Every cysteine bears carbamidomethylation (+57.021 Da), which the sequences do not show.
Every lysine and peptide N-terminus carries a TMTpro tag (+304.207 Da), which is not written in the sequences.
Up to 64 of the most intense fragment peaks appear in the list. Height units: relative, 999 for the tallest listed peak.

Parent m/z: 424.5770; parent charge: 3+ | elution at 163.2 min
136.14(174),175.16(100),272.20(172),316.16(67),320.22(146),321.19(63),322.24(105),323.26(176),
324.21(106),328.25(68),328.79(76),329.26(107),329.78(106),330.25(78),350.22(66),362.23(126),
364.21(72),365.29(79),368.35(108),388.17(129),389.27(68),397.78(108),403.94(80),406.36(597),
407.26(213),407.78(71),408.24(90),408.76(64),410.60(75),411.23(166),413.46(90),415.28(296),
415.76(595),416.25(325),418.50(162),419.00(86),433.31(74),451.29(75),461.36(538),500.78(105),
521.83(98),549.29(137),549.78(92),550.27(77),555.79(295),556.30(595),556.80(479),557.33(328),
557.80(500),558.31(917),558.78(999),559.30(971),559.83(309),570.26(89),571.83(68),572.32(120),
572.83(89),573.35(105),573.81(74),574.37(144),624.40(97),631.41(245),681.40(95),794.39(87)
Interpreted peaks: 175.16 y1 +R, 272.20 y2 +P, 406.36 y6^2, 362.23 b1 +G, 461.36 b2 +V, 624.40 b3 +Y, 681.40 b4 +G, 500.78 b6^2 +YR, 549.29 b7^2 +P, 411.23 y3-NH3, 433.31 a2, 136.14 imm(Y)
Candidates, best first:
* GVYGYRPR - 0.99
PTMs: only the fixed ones | Chemical formula: C52[13C]7H91N15[15N]2O14 | Calculated monoisotopic mass: 1270.7107 Da | Intensity explained: 18% | Cleavages seen: 6 of 7 | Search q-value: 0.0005 | Organism: Homo sapiens | Observed mass: 1270.709 Da | Stretches of unproven order: Y5-R6

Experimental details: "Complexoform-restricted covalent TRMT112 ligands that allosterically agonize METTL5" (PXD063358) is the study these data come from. Sample organism: Homo sapiens. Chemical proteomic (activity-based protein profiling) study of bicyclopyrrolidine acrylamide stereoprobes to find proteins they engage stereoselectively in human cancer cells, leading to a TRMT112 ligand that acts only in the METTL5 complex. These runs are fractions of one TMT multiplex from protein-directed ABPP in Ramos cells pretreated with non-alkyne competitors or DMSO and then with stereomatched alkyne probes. Recorded for this sample: strain: Ramos; material: cells; extract: streptavidin enrichment of probe-labelled proteins (protein-directed ABPP); method: TMT multiplex, MS3, Orbitrap; multiplexed conditions: DMSO or competitors FWG-1A, FWG-1B, FWG-2A, FWG-2B (50 µM, 3 h) followed by alkyne probes FWG-3A, FWG-3B, FWG-4A, FWG-4B (10 µM, 1 h); fraction: 02. Protein cleavage by trypsin. Fragmentation method: CID. Low-resolution MS/MS; allow 0.5 m/z on fragment masses.